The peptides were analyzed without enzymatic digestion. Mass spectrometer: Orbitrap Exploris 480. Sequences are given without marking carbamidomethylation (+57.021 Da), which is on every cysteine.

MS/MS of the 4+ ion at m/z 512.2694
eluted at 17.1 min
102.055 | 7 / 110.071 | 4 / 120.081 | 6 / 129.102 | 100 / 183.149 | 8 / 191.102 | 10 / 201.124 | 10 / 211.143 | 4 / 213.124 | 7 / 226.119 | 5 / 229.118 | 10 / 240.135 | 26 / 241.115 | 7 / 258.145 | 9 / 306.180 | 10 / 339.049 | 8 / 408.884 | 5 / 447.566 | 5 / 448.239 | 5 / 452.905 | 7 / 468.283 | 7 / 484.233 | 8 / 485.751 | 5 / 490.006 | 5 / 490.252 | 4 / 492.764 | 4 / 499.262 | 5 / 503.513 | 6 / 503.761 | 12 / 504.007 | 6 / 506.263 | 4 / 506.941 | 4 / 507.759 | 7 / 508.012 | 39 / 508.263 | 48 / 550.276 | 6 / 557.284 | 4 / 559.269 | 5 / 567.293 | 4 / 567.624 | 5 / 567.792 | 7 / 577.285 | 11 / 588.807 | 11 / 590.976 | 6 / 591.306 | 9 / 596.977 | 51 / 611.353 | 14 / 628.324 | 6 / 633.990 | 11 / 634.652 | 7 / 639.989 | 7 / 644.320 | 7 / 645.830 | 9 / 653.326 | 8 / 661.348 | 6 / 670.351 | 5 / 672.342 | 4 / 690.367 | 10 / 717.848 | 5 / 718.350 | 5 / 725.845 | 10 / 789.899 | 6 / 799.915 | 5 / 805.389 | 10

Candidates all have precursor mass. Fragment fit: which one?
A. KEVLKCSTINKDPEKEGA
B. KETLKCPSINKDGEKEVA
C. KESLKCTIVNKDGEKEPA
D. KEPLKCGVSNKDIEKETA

D

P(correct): 0.99
Peak annotations: y2 at 191.102, y4 at 448.239, y5 at 577.285, y6 at 690.367, y7 at 805.389, y10++ at 567.792, y12++ at 645.830, y13++ at 725.845, y13+++ at 484.233, y14++ at 789.899, y16+++ at 596.977, y17+++ at 639.989, b2 at 258.145, b4 at 468.283, b10++ at 557.284, b12+++ at 452.905, b14++ at 799.915, y5-H2O at 559.269, b2-H2O at 240.135, b2-NH3 at 241.115, precursor-H2O++++ at 507.759, precursor-NH3++++ at 508.012, imm. E at 102.055, precursor-NH3++++ 13C at 508.263